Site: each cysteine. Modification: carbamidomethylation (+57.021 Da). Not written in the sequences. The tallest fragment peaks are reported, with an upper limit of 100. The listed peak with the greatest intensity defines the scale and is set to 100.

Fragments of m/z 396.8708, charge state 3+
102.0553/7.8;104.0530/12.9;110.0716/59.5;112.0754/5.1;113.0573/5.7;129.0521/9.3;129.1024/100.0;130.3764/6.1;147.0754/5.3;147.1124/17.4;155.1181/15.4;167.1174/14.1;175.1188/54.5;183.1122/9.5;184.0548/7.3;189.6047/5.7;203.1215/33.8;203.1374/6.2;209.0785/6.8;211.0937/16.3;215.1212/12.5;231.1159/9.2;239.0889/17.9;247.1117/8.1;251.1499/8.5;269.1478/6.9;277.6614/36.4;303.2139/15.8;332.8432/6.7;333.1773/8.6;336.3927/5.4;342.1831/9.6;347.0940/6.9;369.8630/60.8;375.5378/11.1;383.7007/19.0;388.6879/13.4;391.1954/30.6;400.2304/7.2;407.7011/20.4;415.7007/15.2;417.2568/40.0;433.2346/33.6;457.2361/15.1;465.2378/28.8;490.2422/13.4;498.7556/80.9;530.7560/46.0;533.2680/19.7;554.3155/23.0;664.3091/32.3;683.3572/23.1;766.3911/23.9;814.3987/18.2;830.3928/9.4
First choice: KMVM(+15.99)EHNKR
Posterior probability: 0.65
Next best: KM(+15.99)VMEHNKR, 0.35
Localization is not certain.
From protein: Cystein proteinase inhibitor protein salarin (salarin, Q70SU8) | Measured neutral mass: 1187.591 Da
What each peak is, assuming the first:
* 102.06 = immonium E
* 104.05 = immonium M
* 110.07 = immonium H
* 175.12 = y1
* 269.15 = y4-NH3^2+
* 277.66 = y4^2+
* 303.21 = y2
* 333.18 = y5-H2O^2+
* 342.18 = y5^2+
* 375.54 = precursor-CH4SO^3+
* 383.70 = y6-CH4SO^2+
* 391.20 = precursor-NH3^3+
* 400.23 = y3-NH3
* 415.70 = y6^2+
* 417.26 = y3
* 433.23 = y7-CH4SO^2+
* 465.24 = y7^2+
* 498.76 = y8-CH4SO^2+
* 530.76 = y8^2+
* 554.32 = y4
* 683.36 = y5
* 766.39 = y6-CH4SO
* 830.39 = y6

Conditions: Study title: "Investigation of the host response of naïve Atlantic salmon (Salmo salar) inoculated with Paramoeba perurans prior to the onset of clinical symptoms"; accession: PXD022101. The analysed material came from Salmo salar. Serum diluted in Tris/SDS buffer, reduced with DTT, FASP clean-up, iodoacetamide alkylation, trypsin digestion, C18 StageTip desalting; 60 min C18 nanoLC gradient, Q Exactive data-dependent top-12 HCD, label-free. Recorded for this sample: material: blood serum. Protease for the digest: trypsin. Precursors were fragmented using HCD; instrument: Q Exactive.